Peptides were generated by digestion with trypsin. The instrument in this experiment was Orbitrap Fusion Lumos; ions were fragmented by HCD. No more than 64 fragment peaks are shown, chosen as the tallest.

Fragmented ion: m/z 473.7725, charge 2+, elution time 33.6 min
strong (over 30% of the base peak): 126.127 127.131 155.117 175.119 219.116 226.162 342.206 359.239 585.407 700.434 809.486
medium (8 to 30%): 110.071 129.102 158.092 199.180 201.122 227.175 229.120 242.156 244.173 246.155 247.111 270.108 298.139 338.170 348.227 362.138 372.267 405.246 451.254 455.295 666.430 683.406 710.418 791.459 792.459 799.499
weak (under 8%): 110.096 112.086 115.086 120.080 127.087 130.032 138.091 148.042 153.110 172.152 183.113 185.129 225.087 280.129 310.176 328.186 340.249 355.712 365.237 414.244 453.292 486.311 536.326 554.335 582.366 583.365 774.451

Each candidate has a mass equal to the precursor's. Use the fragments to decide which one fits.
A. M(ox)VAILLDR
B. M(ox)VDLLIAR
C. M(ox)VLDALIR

The peptide is M(ox)VDLLIAR (B).

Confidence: confident, 99%
What each peak is: 700.434 [y(6)]; 585.407 [y(5)]; 219.116 [a(2)]; 175.119 [y(1)]; 359.239 [y(3)]; 342.206 [y(6)-NH3^2]; 229.120 [internal-DL]; 246.155 [y(2)]; 362.138 [b(3)]; 799.499 [y(7)]; 298.139 [b(3)-CH4SO]; 227.175 [internal-LL]; 247.111 [b(2)]; 158.092 [y(1)-NH3]; 201.122 [internal-DL-CO]; 683.406 [y(6)-NH3]; 199.180 [internal-LL-CO]; 455.295 [y(4)-NH3]; 183.113 [b(2)-CH4SO]; 328.186 [internal-VDL]; 185.129 [internal-IA]; 112.086 [imm R-NH3]